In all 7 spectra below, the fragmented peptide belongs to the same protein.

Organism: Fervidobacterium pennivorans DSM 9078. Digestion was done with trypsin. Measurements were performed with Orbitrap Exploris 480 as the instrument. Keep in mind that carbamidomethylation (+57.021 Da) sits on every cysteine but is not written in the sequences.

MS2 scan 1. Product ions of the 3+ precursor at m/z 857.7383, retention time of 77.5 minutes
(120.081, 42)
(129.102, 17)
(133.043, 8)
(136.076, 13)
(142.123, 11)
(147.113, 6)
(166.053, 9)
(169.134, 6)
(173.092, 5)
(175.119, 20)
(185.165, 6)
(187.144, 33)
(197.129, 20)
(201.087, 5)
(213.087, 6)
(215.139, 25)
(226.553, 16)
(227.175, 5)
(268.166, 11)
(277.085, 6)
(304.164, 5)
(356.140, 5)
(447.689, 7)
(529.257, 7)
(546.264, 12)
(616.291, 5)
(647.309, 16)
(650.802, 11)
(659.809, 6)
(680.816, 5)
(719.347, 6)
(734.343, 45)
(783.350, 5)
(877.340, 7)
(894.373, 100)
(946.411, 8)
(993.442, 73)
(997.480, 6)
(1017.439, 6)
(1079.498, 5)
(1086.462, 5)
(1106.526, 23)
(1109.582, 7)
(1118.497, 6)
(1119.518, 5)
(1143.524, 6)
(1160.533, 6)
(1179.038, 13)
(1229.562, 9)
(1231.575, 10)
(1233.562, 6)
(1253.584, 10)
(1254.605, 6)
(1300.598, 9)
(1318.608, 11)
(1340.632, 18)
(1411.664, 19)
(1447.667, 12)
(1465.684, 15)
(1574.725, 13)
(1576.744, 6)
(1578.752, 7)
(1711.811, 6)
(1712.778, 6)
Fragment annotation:
y1 +R	175.119
y2 +E	304.164
y4 +NQ	546.264
y5 +T	647.309
y6 +S	734.343
y7 +C	894.373
y7++	447.689
y8 +V	993.442
y9 +I	1106.526
y10 +F	1253.584
y11 +S	1340.632
y12 +A	1411.664
y13 +Y	1574.725
y14 +H	1711.811
y19++	1143.524
y20++ +A	1179.038
y21++ +T	1229.562
b2 +IT	215.139
b5 +AEN	529.257
b9	997.480
b10 +Y	1160.533
b11 +A	1231.575
b11++	616.291
b12 +S	1318.608
b12++	659.809
b13 +F	1465.684
b14 +I	1578.752
y7-NH3	877.340
b2-H2O	197.129
b3-H2O	268.166
b12-H2O	1300.598
b12-H2O++	650.802
b13-H2O	1447.667
a2	187.144
int TA	173.092
int AE	201.087
int SMH	356.140
imm F	120.081
imm C(cam)	133.043
imm Y	136.076
Sequences that fit:
- ITAENLSMHYASFIVCSTNQER 99%

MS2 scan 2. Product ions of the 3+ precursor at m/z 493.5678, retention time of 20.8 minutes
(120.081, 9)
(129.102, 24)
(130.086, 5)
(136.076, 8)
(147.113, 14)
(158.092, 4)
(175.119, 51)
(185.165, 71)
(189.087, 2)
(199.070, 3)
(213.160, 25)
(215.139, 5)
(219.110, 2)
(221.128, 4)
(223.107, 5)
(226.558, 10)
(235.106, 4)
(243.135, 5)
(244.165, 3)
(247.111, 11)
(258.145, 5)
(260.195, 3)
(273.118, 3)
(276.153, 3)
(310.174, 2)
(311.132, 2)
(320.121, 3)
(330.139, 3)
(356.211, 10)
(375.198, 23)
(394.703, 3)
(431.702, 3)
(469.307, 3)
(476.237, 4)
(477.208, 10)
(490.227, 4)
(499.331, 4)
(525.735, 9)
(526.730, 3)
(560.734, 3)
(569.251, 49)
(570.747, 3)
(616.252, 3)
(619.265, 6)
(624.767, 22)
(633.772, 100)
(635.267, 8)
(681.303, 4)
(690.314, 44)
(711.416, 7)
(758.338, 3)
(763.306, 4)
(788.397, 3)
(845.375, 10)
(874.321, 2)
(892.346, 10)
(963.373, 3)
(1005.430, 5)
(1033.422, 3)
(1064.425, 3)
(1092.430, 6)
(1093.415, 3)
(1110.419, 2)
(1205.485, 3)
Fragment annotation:
y1 +R	175.119
y3 +AE	375.198
y4 +D	490.227
y5 +E	619.265
y7++ +SR	431.702
y9++ +GM	525.735
y10++ +S	569.251
y11++ +E	633.772
y12++ +L	690.314
b2 +VL	213.160
y1-NH3	158.092
y6-NH3	758.338
y7-NH3	845.375
y10-NH3++	560.734
y11-H2O++	624.767
y12-H2O++	681.303
a2	185.165
int LE-CO	215.139
int LE	243.135
Sequences that fit:
- VLESGMSREDAER 99%

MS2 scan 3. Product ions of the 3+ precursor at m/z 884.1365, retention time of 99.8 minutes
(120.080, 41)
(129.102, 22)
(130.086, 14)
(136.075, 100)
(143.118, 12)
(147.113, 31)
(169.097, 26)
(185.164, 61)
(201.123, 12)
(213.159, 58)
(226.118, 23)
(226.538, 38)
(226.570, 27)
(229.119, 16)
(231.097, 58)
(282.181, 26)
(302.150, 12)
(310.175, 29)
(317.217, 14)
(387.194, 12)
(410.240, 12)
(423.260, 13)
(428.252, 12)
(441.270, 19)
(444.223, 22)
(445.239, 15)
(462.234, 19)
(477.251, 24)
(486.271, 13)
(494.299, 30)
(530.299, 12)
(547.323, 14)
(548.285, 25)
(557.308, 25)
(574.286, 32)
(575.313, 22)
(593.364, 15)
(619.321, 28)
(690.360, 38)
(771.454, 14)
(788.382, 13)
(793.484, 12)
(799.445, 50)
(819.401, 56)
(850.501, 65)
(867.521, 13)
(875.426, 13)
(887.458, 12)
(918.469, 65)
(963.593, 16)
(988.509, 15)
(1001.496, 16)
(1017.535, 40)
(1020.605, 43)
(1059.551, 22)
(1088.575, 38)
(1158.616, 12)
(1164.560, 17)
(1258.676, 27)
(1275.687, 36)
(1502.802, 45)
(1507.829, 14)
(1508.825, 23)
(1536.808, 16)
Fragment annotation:
y1 +K	147.113
y3 +GL	317.217
y4 +C	477.251
y5 +A	548.285
y6 +A	619.321
y7 +A	690.360
y8 +E	819.401
y9 +V	918.469
y10 +V	1017.535
y11 +A	1088.575
y13 +GL	1258.676
y15 +PF	1502.802
b5	462.234
b6 +L	575.313
y1-H2O	129.102
y1-NH3	130.086
b3-H2O	226.118
b5-H2O	444.223
b6-H2O	557.308
a6	547.323
int PA	169.097
int VE-CO	201.123
int VE	229.119
int ALP	282.181
int PFG	302.150
int PFGLA	486.271
int PALYE	574.286
imm F	120.080
imm Y	136.075
Sequences that fit:
- GSVFALPALYEPFGLAVVEAAACGLK 99%

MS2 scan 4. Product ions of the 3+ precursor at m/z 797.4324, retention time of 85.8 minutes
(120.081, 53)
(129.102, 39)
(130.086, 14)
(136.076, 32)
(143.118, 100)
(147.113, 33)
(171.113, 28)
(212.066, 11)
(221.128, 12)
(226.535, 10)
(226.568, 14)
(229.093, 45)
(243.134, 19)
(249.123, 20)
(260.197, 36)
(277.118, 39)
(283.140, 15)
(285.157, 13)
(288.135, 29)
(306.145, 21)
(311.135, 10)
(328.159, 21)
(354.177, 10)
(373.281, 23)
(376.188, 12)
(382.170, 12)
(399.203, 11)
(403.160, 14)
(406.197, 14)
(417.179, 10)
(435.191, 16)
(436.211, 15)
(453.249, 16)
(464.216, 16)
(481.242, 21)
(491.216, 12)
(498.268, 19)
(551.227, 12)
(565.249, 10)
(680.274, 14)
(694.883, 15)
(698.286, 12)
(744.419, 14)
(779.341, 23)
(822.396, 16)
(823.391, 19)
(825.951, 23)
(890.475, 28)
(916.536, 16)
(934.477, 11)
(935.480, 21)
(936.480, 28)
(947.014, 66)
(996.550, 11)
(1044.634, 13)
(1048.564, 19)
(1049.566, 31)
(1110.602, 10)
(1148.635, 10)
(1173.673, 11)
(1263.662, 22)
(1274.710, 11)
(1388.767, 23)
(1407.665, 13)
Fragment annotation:
y1 +K	147.113
y2 +L	260.197
y3 +I	373.281
y8	916.536
y9 +K	1044.634
y10 +E	1173.673
y11 +T	1274.710
y12 +N	1388.767
y12++	694.883
y13++ +V	744.419
y14++ +Y	825.951
y15++ +E	890.475
y16++ +L	947.014
y17++ +V	996.550
y19++ +NN	1110.602
b2 +GI	171.113
b3 +N	285.157
b4 +N	399.203
b5 +V	498.268
y1-H2O	129.102
y1-NH3	130.086
b4-NH3	382.170
b5-NH3	481.242
a2	143.118
int NN	229.093
int LE	243.134
int NNV	328.159
int LEY	406.197
imm Y	136.076
Sequences that fit:
- GINNVLEYVNTEKTEEAIILK 99%

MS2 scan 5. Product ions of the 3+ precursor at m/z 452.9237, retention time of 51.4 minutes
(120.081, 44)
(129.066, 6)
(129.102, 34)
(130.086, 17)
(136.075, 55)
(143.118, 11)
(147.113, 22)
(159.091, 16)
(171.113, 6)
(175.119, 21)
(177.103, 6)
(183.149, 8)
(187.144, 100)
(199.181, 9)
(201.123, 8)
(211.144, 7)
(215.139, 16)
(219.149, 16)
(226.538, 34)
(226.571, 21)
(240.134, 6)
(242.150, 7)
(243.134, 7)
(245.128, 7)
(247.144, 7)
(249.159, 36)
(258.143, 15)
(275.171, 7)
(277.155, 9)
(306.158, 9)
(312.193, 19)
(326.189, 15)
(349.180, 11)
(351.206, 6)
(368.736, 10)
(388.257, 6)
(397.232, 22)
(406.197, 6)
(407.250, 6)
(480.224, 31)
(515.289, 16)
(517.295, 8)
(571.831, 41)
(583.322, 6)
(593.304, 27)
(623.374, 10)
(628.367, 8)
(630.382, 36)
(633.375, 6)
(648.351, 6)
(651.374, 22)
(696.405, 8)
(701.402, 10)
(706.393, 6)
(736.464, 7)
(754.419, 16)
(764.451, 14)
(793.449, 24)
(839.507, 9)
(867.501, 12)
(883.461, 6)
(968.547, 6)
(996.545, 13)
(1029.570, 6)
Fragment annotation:
y1 +R	175.119
y3 +SS	349.180
y4 +M	480.224
y5 +I	593.304
y6 +I	706.393
b3 +HRL	407.250
b5 +PF	651.374
b5++	326.189
b6 +I	764.451
y2-NH3	245.128
b5-H2O	633.375
b10-NH3++	583.322
a5	623.374
a6	736.464
imm F	120.081
Sequences that fit:
- HRLPFIIMSSR 99%

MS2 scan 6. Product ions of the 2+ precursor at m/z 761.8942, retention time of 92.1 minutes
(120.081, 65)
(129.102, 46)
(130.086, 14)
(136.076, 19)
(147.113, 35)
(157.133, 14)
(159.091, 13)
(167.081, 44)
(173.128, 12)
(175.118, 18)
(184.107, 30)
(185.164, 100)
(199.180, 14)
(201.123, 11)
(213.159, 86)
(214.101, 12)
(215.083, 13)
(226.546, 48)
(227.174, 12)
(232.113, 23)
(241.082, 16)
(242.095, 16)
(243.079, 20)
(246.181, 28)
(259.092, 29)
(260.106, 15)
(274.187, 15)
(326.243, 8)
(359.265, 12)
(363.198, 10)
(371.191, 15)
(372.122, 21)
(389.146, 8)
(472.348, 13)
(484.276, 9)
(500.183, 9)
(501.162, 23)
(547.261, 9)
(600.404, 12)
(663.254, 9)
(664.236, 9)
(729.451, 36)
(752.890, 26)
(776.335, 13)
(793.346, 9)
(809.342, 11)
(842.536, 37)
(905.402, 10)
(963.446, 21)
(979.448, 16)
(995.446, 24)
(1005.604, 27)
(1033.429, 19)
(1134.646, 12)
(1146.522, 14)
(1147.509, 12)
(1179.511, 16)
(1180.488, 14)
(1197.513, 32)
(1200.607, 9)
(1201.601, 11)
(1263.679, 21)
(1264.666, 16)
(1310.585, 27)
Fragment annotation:
y1 +K	147.113
y2 +V	246.181
y3 +L	359.265
y4 +L	472.348
y5 +Q	600.404
y6 +E	729.451
y7 +I	842.536
y8 +Y	1005.604
y9 +E	1134.646
y10 +E	1263.679
b2 +QM	260.106
b3 +E	389.146
y1-H2O	129.102
y1-NH3	130.086
b2-H2O	242.095
b2-NH3	243.079
b3-NH3	372.122
b4-H2O	500.183
b4-NH3	501.162
b5-H2O	663.254
b5-NH3	664.236
b6-H2O	776.335
b8-H2O	1033.429
b9-H2O	1146.522
b9-NH3	1147.509
a2	232.113
precursor-H2O++	752.890
int LLV	326.243
int IEQ	371.191
int IEQL	484.276
imm Y	136.076
Sequences that fit:
- QMEEYIEQLLVK 99%

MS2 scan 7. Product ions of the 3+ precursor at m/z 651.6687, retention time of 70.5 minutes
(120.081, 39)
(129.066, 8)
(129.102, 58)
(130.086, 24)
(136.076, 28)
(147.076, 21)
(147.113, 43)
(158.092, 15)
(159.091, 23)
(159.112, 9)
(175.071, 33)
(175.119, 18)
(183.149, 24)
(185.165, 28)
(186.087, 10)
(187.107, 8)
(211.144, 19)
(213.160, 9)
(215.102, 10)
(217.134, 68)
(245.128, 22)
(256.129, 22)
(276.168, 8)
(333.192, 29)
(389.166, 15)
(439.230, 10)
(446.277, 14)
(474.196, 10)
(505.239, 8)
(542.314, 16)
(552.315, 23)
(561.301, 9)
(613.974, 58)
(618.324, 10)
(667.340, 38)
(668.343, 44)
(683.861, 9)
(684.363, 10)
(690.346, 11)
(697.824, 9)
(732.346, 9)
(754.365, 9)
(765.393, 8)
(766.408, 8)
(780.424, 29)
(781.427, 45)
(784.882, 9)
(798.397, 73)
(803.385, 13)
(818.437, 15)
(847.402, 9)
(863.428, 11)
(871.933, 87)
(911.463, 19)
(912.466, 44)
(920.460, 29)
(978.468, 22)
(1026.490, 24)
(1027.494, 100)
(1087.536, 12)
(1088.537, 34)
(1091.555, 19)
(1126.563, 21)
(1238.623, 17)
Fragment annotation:
y1 +K	147.113
y2 +W	333.192
y3 +L	446.277
y4 +D	561.301
y5 +E	690.346
y6 +K	818.437
y7 +C	978.468
y8 +L	1091.555
y9 +F	1238.623
y10++ +K	683.861
y13++ +GGD	798.397
y14++ +F	871.933
y15++ +P	920.460
y15+++	613.974
b2 +IP	211.144
b13++	754.365
y1-H2O	129.102
y1-NH3	130.086
a2	183.149
int PFGGD	474.196
imm F	120.081
imm W	159.091
y10++ M+1	684.363
Sequences that fit:
- IPFGGDKFLCKEDLWK 99%
Likely co-fragmented peptide: SSVDMIDLYTR [z=2] - b2 175.071, y1 175.119, y2 276.168, b4 389.166, y3 439.230, y4 552.315, y5 667.340, y6 780.424, y7 911.463, y8 1026.490

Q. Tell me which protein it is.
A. sucrose-phosphate synthase (Ferpe_0508, H9UAV3).

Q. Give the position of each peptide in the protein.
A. IPFGGDKFLCKEDLWK (86-101), VLESGMSREDAER (161-173), ITAENLSMHYASFIVCSTNQER (181-202), QMEEYIEQLLVK (242-253), HRLPFIIMSSR (259-269), GINNVLEYVNTEKTEEAIILK (301-321), GSVFALPALYEPFGLAVVEAAACGLK (357-382).

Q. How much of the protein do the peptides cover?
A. The covered part amounts to 121 of 475 residues (25%).